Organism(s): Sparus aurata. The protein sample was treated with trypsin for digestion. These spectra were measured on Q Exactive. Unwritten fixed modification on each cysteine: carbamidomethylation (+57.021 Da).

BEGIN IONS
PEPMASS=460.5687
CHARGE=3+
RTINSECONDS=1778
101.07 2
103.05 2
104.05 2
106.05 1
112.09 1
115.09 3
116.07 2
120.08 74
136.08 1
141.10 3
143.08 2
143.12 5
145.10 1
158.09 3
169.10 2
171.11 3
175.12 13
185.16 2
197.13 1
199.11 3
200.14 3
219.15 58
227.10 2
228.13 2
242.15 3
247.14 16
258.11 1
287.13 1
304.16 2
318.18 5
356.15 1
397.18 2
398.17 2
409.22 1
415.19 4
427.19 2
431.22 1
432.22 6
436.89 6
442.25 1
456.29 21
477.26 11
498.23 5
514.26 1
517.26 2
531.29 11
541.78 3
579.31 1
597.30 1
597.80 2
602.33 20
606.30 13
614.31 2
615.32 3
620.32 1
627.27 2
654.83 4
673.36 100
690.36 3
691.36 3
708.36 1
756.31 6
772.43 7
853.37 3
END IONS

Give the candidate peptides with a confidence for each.
APEEPREDPLAR
ID confidence: 0.99
Lower-ranked matches: none

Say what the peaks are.
456.29 → y4
606.30 → y10++
175.12 → y1
477.26 → y8++
436.89 → y11+++
654.83 → y11++
141.10 → a2
541.78 → y9++
158.09 → y1-NH3
597.80 → y10-H2O++ isotope
169.10 → b2
112.09 → immonium R-NH3
597.30 → y10-H2O++
Likely co-fragmented peptide: FVAAVQER/2 at m/z 460.25, with b2 247.14, y2 304.16, b3 318.18, y3 432.22, y4 531.29, y5 602.33, y6 673.36, y7 772.43